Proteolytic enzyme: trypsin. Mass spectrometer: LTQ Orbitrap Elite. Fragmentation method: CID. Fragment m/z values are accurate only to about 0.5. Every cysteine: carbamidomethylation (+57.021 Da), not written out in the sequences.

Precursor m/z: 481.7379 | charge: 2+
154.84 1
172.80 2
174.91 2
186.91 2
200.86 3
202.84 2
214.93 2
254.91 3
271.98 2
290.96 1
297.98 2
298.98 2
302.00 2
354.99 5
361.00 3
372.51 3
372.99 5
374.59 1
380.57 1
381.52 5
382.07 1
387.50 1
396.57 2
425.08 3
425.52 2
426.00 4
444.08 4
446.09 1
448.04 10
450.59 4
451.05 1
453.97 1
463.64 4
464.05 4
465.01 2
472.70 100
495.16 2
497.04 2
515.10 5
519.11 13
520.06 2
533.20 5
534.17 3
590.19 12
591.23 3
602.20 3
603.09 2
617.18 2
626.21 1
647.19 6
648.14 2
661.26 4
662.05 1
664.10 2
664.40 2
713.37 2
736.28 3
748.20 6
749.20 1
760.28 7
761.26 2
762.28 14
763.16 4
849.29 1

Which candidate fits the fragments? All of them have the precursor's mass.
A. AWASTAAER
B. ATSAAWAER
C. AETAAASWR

Answer: C, AETAAASWR.

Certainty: 0.99
Fragment matches: 472.70 = precursor-H2O 2+, 762.28 = y7, 519.11 = y4, 590.19 = y5, 448.04 = y3, 760.28 = a8, 372.99 = b4, 381.52 = y7 2+, 354.99 = b4-H2O, 515.10 = b6, 444.08 = b5, 661.26 = y6, 426.00 = b5-H2O, 763.16 = y7 iso1, 200.86 = b2, 361.00 = y2, 602.20 = b7, 591.23 = y5 iso1, 497.04 = b6-H2O, 174.91 = y1, 520.06 = y4 iso1